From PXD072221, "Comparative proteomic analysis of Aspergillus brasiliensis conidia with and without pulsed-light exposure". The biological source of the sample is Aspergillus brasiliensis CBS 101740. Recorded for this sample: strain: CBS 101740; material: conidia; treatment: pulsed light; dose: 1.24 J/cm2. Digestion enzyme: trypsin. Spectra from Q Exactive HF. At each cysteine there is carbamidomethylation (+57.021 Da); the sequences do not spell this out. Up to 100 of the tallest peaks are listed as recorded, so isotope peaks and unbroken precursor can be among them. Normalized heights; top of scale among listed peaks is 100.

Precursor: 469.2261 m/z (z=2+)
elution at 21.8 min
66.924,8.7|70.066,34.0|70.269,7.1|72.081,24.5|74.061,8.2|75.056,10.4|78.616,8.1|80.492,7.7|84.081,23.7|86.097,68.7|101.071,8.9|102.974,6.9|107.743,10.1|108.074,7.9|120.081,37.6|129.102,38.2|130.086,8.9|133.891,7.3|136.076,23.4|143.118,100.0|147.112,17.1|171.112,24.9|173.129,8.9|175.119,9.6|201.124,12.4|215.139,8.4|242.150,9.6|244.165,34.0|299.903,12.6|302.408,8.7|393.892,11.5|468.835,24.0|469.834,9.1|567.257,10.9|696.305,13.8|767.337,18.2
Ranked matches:
1) GIAEYCPK - very strong, 99%
PTMs: only the fixed ones; Mass error: +0.2 ppm; Bonds covered: 5 of 7; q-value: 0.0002; From protein: malate dehydrogenase (ASPBRDRAFT_67945, A0A1L9UC22); Protein positions: 105-112; Taxon: Aspergillus brasiliensis; Residues the ladder does not order: G1-I2, Y5-C6
Identified fragments:
| m/z | ion |
|---|---|
| 70.07 | imm(P) |
| 84.08 | imm(K-NH3) |
| 86.10 | imm(L/I) |
| 129.10 | y1-H2O |
| 130.09 | y1-NH3 |
| 136.08 | imm(Y) |
| 143.12 | a2 |
| 147.11 | y1 |
| 171.11 | b2 |
| 242.15 | b3 |
| 244.17 | y2 |
| 567.26 | y4 |
| 696.31 | y5 |
| 767.34 | y6 |